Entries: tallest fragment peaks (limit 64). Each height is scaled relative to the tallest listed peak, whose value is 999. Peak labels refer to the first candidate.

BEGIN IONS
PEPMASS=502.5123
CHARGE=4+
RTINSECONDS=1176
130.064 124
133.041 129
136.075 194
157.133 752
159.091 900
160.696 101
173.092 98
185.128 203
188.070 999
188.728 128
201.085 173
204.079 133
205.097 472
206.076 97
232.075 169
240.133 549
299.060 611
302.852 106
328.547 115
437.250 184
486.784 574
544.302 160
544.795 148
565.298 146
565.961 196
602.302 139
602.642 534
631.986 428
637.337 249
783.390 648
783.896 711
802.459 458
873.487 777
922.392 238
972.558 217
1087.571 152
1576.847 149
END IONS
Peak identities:
* 136.075 = Y immonium
* 157.133 = a2
* 159.091 = W immonium
* 173.092 = internal AE-CO
* 185.128 = b2
* 201.085 = internal AE
* 205.097 = y1
* 437.250 = y7(2+)
* 486.784 = y8(2+)
* 544.302 = y9(2+)
* 565.298 = y13(3+)
* 631.986 = y15(3+)
* 637.337 = y10(2+)
* 783.390 = y12(2+)
* 783.896 = y12(2+)+i
* 802.459 = y6
* 873.487 = y7
* 972.558 = y8
* 1087.571 = y9
ID: LAEKYEWDVAEARKIW (0.99)
Elemental formula: C94H139N23O26; Precursor error: -3.0 ppm; Share of listed intensity explained: 62%; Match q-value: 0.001; Taxon: Mus musculus; Observed mass: 2006.020 Da; Stretches of unproven order: Y5-E6, E11-I15

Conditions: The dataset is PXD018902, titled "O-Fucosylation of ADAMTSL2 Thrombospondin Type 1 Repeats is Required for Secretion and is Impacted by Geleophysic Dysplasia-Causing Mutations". Material from Mus musculus was analysed. The sample: strain: HEK293T (expression host); material: purified recombinant ADAMTSL2-Myc-6xHis protein. The proteins underwent chymotrypsin digestion. Note that the data were acquired on Q Exactive with HCD fragmentation.